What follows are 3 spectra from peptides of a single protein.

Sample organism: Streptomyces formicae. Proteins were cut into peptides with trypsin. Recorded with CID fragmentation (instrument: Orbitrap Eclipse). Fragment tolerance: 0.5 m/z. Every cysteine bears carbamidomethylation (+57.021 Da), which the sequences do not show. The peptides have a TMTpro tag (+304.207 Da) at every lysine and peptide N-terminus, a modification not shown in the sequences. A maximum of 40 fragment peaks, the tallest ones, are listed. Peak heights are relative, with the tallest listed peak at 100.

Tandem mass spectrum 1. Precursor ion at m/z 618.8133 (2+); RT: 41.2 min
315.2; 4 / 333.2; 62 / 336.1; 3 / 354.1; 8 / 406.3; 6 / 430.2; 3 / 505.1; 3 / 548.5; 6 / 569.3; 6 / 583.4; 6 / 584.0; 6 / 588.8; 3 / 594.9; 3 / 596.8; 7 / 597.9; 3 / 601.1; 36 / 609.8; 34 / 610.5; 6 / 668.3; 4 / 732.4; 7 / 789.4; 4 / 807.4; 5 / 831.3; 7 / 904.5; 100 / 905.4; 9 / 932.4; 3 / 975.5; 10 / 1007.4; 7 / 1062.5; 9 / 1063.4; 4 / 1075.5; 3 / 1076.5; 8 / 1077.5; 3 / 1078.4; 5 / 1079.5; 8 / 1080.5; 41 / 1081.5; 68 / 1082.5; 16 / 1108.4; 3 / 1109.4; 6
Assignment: TYYGDASR
How sure: near certain
Could also be: n/a
Peak identities:
* 315.2 = y3-H2O
* 333.2 = y3
* 406.3 = b1
* 430.2 = y4-H2O
* 569.3 = b2
* 609.8 = parent-H2O++
* 668.3 = y6
* 732.4 = b3
* 789.4 = b4
* 831.3 = y7
* 904.5 = b5
* 905.4 = b5 isotope
* 975.5 = b6
* 1062.5 = b7
* 1063.4 = b7 isotope

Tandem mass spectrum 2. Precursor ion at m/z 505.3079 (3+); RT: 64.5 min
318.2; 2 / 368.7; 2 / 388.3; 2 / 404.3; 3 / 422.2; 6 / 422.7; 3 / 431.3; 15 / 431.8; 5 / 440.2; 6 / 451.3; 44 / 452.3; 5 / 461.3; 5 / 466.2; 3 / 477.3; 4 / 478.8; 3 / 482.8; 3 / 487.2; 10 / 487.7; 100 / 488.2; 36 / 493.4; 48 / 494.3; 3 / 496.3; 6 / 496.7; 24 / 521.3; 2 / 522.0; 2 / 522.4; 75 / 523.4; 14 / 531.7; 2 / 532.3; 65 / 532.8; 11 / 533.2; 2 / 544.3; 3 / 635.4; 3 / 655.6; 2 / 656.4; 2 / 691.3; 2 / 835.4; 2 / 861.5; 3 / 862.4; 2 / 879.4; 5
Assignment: GDTLSTLAK
How sure: near certain
Could also be: n/a
Peak identities:
* 431.3 = b6-H2O++
* 451.3 = y1
* 452.3 = y1 isotope
* 477.3 = b2
* 487.7 = b7-H2O++
* 496.7 = b7++
* 522.4 = y2
* 523.4 = y2 isotope
* 532.3 = b8++
* 635.4 = y3
* 691.3 = b4
* 861.5 = b6-H2O
* 862.4 = b6-H2O isotope
* 879.4 = b6

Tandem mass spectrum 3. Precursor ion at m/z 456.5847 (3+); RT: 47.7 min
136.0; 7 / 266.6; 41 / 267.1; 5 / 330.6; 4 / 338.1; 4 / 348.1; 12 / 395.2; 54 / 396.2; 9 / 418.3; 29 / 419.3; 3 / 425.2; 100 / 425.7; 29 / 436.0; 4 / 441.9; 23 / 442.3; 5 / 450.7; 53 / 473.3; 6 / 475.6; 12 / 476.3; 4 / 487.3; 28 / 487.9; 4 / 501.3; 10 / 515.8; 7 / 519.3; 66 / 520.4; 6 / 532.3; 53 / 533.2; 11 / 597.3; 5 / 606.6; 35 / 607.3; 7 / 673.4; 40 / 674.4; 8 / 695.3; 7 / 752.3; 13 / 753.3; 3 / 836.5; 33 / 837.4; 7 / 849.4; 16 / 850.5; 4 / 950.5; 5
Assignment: ITPGYHGYR
How sure: near certain
Could also be: n/a
Peak identities:
* 136.0 = Y immonium
* 266.6 = y4++
* 338.1 = y2
* 348.1 = y5++
* 395.2 = y3
* 396.2 = y3 isotope
* 418.3 = b1
* 419.3 = b1 isotope
* 425.2 = y7++
* 450.7 = parent-H2O+++
* 475.6 = y8++
* 487.3 = b6++
* 501.3 = b2-H2O
* 515.8 = b7++
* 519.3 = b2
* 520.4 = b2 isotope
* 532.3 = y4
* 533.2 = y4 isotope
* 597.3 = b8++
* 673.4 = b4
* 674.4 = b4 isotope
* 695.3 = y5
* 752.3 = y6
* 753.3 = y6 isotope
* 836.5 = b5
* 837.4 = b5 isotope
* 849.4 = y7
* 850.5 = y7 isotope
* 950.5 = y8

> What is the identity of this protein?
LysM domain-containing protein (KY5_7199c, A0A291QL12).

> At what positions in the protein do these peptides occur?
ITPGYHGYR (102-110), GDTLSTLAK (117-125), TYYGDASR (126-133).

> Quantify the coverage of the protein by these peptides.
16%, that is 26 of 163 residues.